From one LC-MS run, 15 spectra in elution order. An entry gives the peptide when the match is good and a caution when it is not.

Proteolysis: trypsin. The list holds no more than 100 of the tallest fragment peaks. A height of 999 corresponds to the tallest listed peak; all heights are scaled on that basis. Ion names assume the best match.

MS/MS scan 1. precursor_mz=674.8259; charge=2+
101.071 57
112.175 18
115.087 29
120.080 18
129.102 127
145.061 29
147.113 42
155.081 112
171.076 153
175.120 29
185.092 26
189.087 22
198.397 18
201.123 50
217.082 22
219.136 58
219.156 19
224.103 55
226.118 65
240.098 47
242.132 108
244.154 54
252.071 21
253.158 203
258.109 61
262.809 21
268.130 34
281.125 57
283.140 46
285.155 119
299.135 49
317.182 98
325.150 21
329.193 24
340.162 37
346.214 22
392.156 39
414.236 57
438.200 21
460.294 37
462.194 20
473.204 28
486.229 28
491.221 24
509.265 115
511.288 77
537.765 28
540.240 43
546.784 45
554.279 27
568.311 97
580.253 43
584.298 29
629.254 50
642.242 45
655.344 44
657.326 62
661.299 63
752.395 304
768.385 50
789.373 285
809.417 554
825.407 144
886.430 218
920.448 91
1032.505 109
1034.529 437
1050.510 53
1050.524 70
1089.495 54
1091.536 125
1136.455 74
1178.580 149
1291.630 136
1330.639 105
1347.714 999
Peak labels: 147.11 [y1 +K]; 317.18 [y3 +GP[Oxidation]]; 414.24 [y4 +P]; 511.29 [y5 +P]; 568.31 [y6 +G]; 655.34 [y7 +S]; 752.40 [y8 +P]; 809.42 [y9 +G]; 1034.53 [y11 +PQ]; 1178.58 [y13 +SG]; 1291.63 [y14 +P[Oxidation]]; 171.08 [b2 +GP[Oxidation]]; 258.11 [b3 +S]; 540.24 [b6 +GPQ]; 1089.50 [b13]; 129.10 [y1-H2O]; 920.45 [y10-NH3]; 537.77 [y12-NH3²⁺]; 240.10 [b3-H2O]; 268.13 [PGP[Oxidation] internal]; 283.14 [GPQ internal]; 299.14 [GPSG internal]; 340.16 [GPQG internal]; 101.07 [immonium Q]
Candidate: GP[Oxidation]SGPQGPSGPPGP[Oxidation]K
Chance of being right: 50%
Alternatives: GP[Oxidation]SGPQGPSGPP[Oxidation]GPK [25%]; anything else [25%]
The doubt is over which residue is modified.

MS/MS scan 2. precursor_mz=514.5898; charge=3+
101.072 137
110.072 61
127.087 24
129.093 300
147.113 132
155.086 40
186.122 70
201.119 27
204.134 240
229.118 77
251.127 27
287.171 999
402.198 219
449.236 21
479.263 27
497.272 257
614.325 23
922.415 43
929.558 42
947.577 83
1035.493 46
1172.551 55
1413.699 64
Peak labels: 147.11 [y1 +K]; 449.24 [y4 +STN]; 922.42 [y8]; 1035.49 [y9 +I]; 1172.55 [y10 +H]; 1413.70 [y13 +AGI]; 101.07 [a2]; 110.07 [immonium H]
Candidate: GAAGIHIEDQTSTNK
Chance of being right: 90%
Order not fixed by the main ion series: G1-A2, A3-I5, E8-T11, S12-N14

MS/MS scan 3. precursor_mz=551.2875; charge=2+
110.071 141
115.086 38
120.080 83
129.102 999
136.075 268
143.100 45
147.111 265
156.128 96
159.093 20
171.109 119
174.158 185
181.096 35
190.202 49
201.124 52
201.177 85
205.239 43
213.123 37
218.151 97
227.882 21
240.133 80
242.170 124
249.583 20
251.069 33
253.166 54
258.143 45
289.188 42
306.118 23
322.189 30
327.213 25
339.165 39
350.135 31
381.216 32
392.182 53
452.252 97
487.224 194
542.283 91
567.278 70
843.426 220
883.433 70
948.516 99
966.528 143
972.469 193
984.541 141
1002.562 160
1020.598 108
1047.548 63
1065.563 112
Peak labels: 147.11 [y1 +K]; 218.15 [y2 +A]; 289.19 [y3 +A]; 452.25 [y4 +Y]; 567.28 [y5 +D]; 843.43 [y7 +YL]; 972.47 [y8 +E]; 258.14 [b2 +KE]; 129.10 [y1-H2O]; 201.12 [y2-NH3]; 240.13 [b2-H2O]; 350.14 [DYA internal]; 392.18 [YLD internal]; 136.08 [immonium Y]
Candidate: KEYLDYAAK isolated at M+1
Chance of being right: 99%
Order not fixed by the main ion series: Y3-L4

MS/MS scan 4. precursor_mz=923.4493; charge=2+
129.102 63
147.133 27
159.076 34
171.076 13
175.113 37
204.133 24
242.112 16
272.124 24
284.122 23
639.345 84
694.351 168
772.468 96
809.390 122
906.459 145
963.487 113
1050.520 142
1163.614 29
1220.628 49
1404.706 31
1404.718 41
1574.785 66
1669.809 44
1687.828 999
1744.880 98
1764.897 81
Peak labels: 204.13 [y2 +GK]; 639.35 [y7]; 906.46 [y10 +PP[Oxidation]G]; 963.49 [y11 +G]; 1050.52 [y12 +S]; 1163.61 [y13 +I]; 1220.63 [y14 +G]; 1404.71 [y16 +PS]; 1574.79 [y18 +P[Oxidation]G]; 1687.83 [y19 +P[Oxidation]]; 1744.88 [y20 +G]; 159.08 [b2 +TG]; 272.12 [b3 +P[Oxidation]]; 129.10 [y1-H2O]; 694.35 [y16-NH3²⁺]; 1669.81 [y19-H2O]; 171.08 [GP[Oxidation] internal]; 242.11 [GPS internal]; 284.12 [GP[Oxidation]P[Oxidation] internal]
Candidate: TGP[Oxidation]P[Oxidation]GPSGISGPP[Oxidation]GPP[Oxidation]GPAGK
Chance of being right: 60%
Alternatives: anything else [40%]

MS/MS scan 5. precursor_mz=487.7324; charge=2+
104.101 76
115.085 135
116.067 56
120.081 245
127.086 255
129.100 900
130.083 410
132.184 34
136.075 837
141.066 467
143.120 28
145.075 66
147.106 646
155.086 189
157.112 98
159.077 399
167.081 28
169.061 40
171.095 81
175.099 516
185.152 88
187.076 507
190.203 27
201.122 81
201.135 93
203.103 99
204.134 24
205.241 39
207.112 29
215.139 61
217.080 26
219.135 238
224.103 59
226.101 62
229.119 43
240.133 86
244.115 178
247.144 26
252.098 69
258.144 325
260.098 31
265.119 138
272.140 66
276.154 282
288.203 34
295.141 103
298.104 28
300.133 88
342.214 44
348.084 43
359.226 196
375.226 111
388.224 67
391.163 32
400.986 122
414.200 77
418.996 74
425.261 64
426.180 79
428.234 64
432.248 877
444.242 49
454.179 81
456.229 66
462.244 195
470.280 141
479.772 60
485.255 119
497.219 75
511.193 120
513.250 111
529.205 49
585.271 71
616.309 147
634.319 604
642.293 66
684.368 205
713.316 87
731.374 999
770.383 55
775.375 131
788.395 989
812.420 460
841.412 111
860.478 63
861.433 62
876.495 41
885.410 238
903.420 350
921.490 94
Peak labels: 276.15 [y2 +EK]; 375.23 [y3 +V]; 432.25 [y4 +G]; 634.32 [y5 +W[Oxidation]]; 731.37 [y6 +P]; 788.40 [y7 +G]; 903.42 [y8 +D]; 258.14 [y2-H2O]; 616.31 [y5-H2O]; 770.38 [y7-H2O]; 885.41 [y8-H2O]; 169.06 [b2-H2O]; 159.08 [a2]; 585.27 [PW[Oxidation]GVE internal]
Candidate: ADGPW[Oxidation]GVEK
Chance of being right: 75%
Alternatives: anything else [25%]

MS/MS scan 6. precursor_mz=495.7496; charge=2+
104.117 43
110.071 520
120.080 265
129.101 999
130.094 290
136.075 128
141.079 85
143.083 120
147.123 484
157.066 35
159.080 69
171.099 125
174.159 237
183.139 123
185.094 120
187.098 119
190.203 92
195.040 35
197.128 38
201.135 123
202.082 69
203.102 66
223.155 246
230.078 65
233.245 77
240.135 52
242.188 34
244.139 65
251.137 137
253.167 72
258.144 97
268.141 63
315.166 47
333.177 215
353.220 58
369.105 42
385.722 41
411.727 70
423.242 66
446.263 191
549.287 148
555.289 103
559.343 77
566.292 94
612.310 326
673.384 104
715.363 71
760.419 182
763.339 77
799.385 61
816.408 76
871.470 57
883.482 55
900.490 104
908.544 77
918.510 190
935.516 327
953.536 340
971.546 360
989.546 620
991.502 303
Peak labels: 333.18 [y3 +GEK]; 446.26 [y4 +L]; 559.34 [y5 +L]; 673.38 [y6 +N]; 760.42 [y7 +S]; 230.08 [b2 +DN]; 129.10 [y1-H2O]; 258.14 [y2-H2O]; 315.17 [y3-H2O]; 202.08 [a2]
Candidate: DNSNLLGEK isolated at M+1
Chance of being right: 90%
Order not fixed by the main ion series: D1-N2, G7-K9

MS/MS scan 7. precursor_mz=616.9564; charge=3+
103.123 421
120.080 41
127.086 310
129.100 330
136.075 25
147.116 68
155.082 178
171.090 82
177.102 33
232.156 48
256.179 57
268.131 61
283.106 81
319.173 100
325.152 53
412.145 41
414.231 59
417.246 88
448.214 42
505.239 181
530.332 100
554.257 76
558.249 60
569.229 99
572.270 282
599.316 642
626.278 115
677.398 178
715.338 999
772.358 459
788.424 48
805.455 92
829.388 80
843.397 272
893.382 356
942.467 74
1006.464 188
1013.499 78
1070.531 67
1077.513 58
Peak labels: 319.17 [y3 +SGR]; 448.21 [y4 +E]; 505.24 [y5 +G]; 715.34 [y7 +PP[Oxidation]]; 772.36 [y8 +G]; 843.40 [y9 +A]; 1013.50 [y11 +GL]; 155.08 [b2 +GP]; 268.13 [b3 +P[Oxidation]]; 325.15 [b4 +G]; 569.23 [b6 +PM[Oxidation]]; 893.38 [b10]; 1006.46 [b11 +L]; 1077.51 [b12 +A]; 829.39 [b10-CH4SO]; 942.47 [b11-CH4SO]; 1070.53 [b13-CH4SO]; 127.09 [a2]
Candidate: GPP[Oxidation]GPM[Oxidation]GPP[Oxidation]GLAGPP[Oxidation]GESGR
Chance of being right: 40%
Alternatives: GPP[Oxidation]GP[Oxidation]MGPP[Oxidation]GLAGPP[Oxidation]GESGR [15%]; GPP[Oxidation]GPMGP[Oxidation]P[Oxidation]GLAGPP[Oxidation]GESGR [5%]; anything else [40%]
The doubt is over which residue is modified.

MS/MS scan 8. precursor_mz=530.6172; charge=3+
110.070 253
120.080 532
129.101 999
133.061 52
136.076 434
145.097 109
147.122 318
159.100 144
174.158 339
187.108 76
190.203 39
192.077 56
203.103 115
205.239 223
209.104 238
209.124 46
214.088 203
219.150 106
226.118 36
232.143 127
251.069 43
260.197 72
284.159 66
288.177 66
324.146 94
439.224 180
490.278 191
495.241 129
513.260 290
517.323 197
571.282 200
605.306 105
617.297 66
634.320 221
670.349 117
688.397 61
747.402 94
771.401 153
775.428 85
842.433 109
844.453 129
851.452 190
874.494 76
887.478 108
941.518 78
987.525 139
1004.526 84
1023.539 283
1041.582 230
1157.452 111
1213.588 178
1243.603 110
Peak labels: 571.28 [y5]; 670.35 [y6 +V]; 771.40 [y7 +T]; 842.43 [y8 +A]; 634.32 [b5]; 747.40 [b6 +I]; 129.10 [y1-H2O]; 226.12 [b2-NH3]; 617.30 [b5-NH3]; 110.07 [immonium H]; 136.08 [immonium Y]
Candidate: KNDIYIATVSEAHK isolated at M+1
Chance of being right: 90%
Order not fixed by the main ion series: K1-Y5, S10-K14

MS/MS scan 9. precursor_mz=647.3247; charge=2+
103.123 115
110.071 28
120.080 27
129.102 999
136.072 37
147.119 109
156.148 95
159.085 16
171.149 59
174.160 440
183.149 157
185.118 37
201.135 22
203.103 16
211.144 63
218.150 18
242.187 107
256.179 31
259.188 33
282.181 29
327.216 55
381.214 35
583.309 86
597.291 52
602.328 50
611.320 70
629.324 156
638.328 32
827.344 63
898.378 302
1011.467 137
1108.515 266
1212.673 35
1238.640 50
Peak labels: 218.15 [y2 +AK]; 381.21 [y3 +Y]; 597.29 [y5 +SE]; 827.34 [y7 +DD]; 898.38 [y8 +A]; 1011.47 [y9 +L]; 1108.52 [y10 +P]; 282.18 [b3 +LAP]; 129.10 [y1-H2O]
Candidate: LAPLADDSEYAK isolated at M+1
Chance of being right: 99%
Order not fixed by the main ion series: L1-A2, S8-E9, A11-K12

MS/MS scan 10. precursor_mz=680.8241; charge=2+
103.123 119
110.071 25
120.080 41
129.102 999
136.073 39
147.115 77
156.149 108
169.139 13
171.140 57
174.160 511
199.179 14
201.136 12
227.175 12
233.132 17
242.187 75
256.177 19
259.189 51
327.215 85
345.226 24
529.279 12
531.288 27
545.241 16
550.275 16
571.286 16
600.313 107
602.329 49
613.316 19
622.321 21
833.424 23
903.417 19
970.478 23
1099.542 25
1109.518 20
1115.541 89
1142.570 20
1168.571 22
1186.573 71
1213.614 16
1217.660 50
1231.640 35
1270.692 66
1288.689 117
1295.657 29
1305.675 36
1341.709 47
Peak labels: 147.12 [y1 +K]; 571.29 [y4 +NYF]; 833.42 [y6 +YV]; 970.48 [y7 +H]; 1099.54 [y8 +E]; 550.28 [y8²⁺]; 903.42 [b7]; 233.13 [a2]; 110.07 [immonium H]; 120.08 [immonium F]; 136.07 [immonium Y]
Candidate: M[Oxidation]LEHYVNYFK isolated at M+1
Chance of being right: 85%
Alternatives: anything else [15%]
Order not fixed by the main ion series: M1-L2, Y5-V6, Y8-F9

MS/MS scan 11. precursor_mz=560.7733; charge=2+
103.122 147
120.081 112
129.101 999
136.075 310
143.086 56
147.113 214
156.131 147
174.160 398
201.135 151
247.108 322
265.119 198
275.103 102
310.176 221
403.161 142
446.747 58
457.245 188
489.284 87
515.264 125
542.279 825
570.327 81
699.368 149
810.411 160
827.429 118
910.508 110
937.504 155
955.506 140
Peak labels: 147.11 [y1 +K]; 310.18 [y2 +Y]; 457.25 [y3 +F]; 570.33 [y4 +L]; 699.37 [y5 +E]; 827.43 [y6 +Q]; 129.10 [y1-H2O]; 275.10 [b2-H2O]; 403.16 [b3-H2O]; 265.12 [a2]; 120.08 [immonium F]; 136.08 [immonium Y]
Candidate: EYQELFYK isolated at M+1
Chance of being right: 99%
Order not fixed by the main ion series: E1-Y2

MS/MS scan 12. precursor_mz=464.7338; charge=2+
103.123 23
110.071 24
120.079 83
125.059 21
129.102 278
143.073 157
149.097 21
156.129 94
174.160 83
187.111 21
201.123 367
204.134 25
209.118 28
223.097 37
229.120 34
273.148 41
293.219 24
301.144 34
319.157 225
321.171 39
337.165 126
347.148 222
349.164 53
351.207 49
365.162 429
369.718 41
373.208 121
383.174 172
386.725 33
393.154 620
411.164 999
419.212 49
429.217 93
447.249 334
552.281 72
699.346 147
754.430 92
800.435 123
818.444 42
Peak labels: 204.13 [y2 +GK]; 351.21 [y3 +F]; 552.28 [y5 +SN]; 699.35 [y6 +F]; 229.12 [b2 +DI]; 129.10 [y1-H2O]; 187.11 [y2-NH3]; 201.12 [a2]; 120.08 [immonium F]
Candidate: DIFSNFGK isolated at M+1
Chance of being right: 55%
Alternatives: anything else [45%]

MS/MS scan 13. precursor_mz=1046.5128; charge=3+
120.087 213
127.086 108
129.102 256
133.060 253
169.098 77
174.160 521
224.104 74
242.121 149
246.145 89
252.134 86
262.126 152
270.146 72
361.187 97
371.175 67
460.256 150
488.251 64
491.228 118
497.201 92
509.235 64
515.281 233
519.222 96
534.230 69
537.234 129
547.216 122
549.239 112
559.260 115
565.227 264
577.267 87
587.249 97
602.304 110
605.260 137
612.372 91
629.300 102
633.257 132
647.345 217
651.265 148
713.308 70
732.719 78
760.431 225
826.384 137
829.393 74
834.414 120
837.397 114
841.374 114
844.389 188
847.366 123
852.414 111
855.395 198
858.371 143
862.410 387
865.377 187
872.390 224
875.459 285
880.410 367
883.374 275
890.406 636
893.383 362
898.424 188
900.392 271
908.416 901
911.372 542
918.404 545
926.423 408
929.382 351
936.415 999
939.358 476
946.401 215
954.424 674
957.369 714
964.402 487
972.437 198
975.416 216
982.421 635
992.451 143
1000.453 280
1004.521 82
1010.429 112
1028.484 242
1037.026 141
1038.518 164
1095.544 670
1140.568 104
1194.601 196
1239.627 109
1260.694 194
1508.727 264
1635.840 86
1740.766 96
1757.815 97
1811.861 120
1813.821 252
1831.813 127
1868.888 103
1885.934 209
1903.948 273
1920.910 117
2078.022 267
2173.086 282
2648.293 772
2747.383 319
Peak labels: 647.35 [y7]; 760.43 [y8 +I]; 875.46 [y9 +D]; 1038.52 [y10 +Y]; 1095.54 [y11 +G]; 1194.60 [y12 +V]; 1508.73 [y16]; 2078.02 [y21]; 2648.29 [y27]; 2747.38 [y28 +V]; 488.25 [b5]; 224.10 [b3-H2O]; 371.18 [b4-H2O]; 127.09 [a2]; 460.26 [a5]
Candidate: GPSFVGDLTLAHEGFVGGAEVGYDISAGAVSR isolated at M+2
Chance of being right: 90%
Order not fixed by the main ion series: G1-F4, G6-A11, H12-V16, G17-E20, S26-R32

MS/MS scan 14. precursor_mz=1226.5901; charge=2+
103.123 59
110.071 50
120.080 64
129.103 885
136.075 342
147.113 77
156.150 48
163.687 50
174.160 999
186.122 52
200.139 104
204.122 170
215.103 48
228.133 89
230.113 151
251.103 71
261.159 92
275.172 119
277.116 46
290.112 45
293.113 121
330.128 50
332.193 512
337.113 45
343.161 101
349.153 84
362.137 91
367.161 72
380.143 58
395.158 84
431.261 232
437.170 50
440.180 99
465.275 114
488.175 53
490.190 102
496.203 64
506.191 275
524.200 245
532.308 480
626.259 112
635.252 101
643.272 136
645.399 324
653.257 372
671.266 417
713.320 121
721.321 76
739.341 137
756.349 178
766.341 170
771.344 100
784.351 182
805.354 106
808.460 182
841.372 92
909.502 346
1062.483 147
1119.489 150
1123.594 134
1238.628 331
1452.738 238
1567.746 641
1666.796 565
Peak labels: 147.11 [y1 +K]; 275.17 [y3 +AG]; 332.19 [y4 +G]; 431.26 [y5 +V]; 532.31 [y6 +T]; 645.40 [y7 +L]; 808.46 [y8 +Y]; 909.50 [y9 +T]; 1123.59 [y11 +DV]; 1238.63 [y12 +D]; 1567.75 [y15 +DDV]; 395.16 [b4]; 524.20 [b5 +E]; 671.27 [b6 +F]; 784.35 [b7 +I]; 129.10 [y1-H2O]; 186.12 [y2-H2O]; 506.19 [b5-H2O]; 653.26 [b6-H2O]; 766.34 [b7-H2O]; 367.16 [a4]; 496.20 [a5]; 643.27 [a6]; 215.10 [VD internal]; 228.13 [VGA internal]; 251.10 [SY internal]; 261.16 [FI internal]; 277.12 [EF internal]; 293.11 [YE internal]; 330.13 [VDD internal]; 362.14 [SYE-H2O internal]; 380.14 [SYE internal]; 440.18 [YEF internal]; 120.08 [immonium F]; 136.08 [immonium Y]
Candidate: SGSYEFIVDDVDDVTYLTVGAGK isolated at M+2
Chance of being right: 99%
Order not fixed by the main ion series: S1-Y4, D9-V11, D13-V14, A21-G22

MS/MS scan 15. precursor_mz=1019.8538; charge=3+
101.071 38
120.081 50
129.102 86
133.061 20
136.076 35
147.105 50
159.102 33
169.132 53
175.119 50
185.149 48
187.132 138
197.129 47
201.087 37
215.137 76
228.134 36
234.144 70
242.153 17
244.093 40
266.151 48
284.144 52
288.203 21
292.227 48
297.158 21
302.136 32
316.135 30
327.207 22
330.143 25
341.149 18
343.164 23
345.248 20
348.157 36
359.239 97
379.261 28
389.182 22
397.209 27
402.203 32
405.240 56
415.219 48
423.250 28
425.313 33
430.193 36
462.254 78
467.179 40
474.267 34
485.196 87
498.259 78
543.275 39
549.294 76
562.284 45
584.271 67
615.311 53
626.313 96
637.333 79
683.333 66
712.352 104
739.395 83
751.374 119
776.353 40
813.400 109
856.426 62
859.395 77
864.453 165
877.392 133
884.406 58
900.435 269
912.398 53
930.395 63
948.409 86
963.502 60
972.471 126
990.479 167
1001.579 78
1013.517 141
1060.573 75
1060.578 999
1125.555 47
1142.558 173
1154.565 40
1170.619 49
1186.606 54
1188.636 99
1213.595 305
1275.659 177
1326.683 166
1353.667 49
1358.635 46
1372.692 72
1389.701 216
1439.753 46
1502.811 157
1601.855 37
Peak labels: 234.14 [y2 +SK]; 462.25 [y4 +DL]; 549.29 [y5 +S]; 712.35 [y6 +Y]; 813.40 [y7 +T]; 900.44 [y8 +S]; 1013.52 [y9 +L]; 1142.56 [y10 +E]; 1213.60 [y11 +A]; 1326.68 [y12 +I]; 1439.75 [y13 +L]; 215.14 [b2 +TI]; 415.22 [b4 +AE]; 562.28 [b5 +F]; 877.39 [b8 +AED]; 990.48 [b9 +L]; 1186.61 [b11 +PV]; 1372.69 [b13 +SV]; 129.10 [y1-H2O]; 498.26 [y9-H2O²⁺]; 197.13 [b2-H2O]; 397.21 [b4-H2O]; 615.31 [b6-H2O]; 859.40 [b8-H2O]; 972.47 [b9-H2O]; 302.14 [SVD internal]; 330.14 [AEF-H2O internal]; 343.16 [VDQ internal]; 348.16 [AEF internal]; 430.19 [SVDQ internal]; 467.18 [TYSD internal]; 626.31 [PVSVDQ internal]; 101.07 [immonium Q]; 120.08 [immonium F]; 136.08 [immonium Y]
Candidate: TIAEFAEDLPVSVDQLIAELSTYSDLSK isolated at M+3
Chance of being right: 98%
Order not fixed by the main ion series: T1-I2, A3-E4, A6-D8, P10-V11, S12-V13, D14-Q15, D25-L26, S27-K28